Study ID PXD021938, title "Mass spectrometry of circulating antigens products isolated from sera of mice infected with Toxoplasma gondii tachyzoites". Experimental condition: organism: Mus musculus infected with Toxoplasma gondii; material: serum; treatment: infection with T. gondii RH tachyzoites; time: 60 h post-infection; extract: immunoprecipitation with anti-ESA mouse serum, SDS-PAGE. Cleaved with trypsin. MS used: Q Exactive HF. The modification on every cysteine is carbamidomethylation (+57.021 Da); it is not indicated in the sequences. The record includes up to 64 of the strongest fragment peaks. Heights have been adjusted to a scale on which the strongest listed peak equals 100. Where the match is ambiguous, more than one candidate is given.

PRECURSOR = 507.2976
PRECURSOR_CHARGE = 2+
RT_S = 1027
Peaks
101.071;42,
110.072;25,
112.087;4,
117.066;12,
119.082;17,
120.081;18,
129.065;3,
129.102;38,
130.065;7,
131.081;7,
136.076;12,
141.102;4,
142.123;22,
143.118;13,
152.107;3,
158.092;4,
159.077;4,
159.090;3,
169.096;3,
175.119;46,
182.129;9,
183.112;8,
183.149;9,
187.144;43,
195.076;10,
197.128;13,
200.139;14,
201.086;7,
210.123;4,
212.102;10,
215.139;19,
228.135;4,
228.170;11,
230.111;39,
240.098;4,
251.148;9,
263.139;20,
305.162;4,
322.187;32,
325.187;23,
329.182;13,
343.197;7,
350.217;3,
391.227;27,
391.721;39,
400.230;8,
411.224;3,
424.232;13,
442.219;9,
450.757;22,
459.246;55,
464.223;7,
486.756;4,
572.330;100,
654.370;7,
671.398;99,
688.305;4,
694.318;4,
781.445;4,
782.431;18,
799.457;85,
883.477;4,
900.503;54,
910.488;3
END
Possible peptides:
  ITQVLHFR 99%
Chemical formula: C47H76N14O11
Monoisotopic mass: 1012.5818 Da
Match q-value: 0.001
Neutral mass: 1012.581 Da
Stretches of unproven order: none
Interpreted peaks: y4+ 572.330; y5+ 671.398; y6+ 799.457; y3+ 459.246; y7+ 900.503; y1+ 175.119; a2+ 187.144; imm Q 101.071; int(TQ) 230.111; y6-NH3++ 391.721; y2+ 322.187; imm H 110.072; b3-H2O+ 325.187; y7++ 450.757; b2+ 215.139; imm F 120.081; y6-NH3+ 782.431; int(QV-CO) 200.139; int(TQV) 329.182; b2-H2O+ 197.128; int(TQ-H2O) 212.102; int(LH) 251.148; y3-NH3+ 442.219; y6++ 400.230; y5-NH3+ 654.370; b3+ 343.197; y1-NH3+ 158.092; int(QV) 228.135; imm R-NH3 112.087; y7-NH3+ 883.477; y2-NH3+ 305.162; int(VLH) 350.217